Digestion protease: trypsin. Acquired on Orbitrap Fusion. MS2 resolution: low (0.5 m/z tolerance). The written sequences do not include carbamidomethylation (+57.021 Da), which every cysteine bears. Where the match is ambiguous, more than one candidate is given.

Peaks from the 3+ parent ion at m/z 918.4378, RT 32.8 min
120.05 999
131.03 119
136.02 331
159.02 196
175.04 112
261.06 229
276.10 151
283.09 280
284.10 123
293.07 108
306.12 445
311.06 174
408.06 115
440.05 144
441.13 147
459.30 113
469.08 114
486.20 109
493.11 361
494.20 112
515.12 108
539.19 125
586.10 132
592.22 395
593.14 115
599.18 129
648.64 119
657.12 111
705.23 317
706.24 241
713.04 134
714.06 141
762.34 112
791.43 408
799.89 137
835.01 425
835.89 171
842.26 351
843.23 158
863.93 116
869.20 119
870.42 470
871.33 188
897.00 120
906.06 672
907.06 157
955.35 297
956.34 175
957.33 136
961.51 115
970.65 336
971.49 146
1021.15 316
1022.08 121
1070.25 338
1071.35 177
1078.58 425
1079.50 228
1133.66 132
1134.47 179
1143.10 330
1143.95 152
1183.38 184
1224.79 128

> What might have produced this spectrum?
SAFYEDTEAASGIDLLDLHIVGTCR (99%)

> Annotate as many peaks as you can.
ion	m/z
imm F	120.05
y_17²⁺	906.06
y_16²⁺	870.42
b_3	306.12
y_20²⁺	1078.58
y_15²⁺	835.01
y_14²⁺	791.43
y_5	592.22
y_4	493.11
y_7	842.26
y_9	1070.25
y_18²⁺	970.65
imm Y	136.02
y_21²⁺	1143.10
y_6	705.23
y_19²⁺	1021.15
y_8	955.35
b_2	159.02
y_10	1183.38
y_9 isotope	1071.35
y_7 isotope	843.23
a_4	441.13
b_6	713.04
y_22²⁺	1224.79
a_2	131.03
y_5 isotope	593.14
b_4	469.08
y_4 isotope	494.20
y_1	175.04

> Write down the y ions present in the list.
y1, y4, y5, y6, y7, y8, y9, y10, y14, y15, y16, y17, y18, y19, y20, y21 and y22.

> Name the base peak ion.
That's imm F at m/z 120.05, in other words the immonium ion of phenylalanine.

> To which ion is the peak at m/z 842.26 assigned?
mz=842.26; ion=y_7; description=the last 7 residues (HIVGTCR), charge 1+

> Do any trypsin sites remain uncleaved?
No.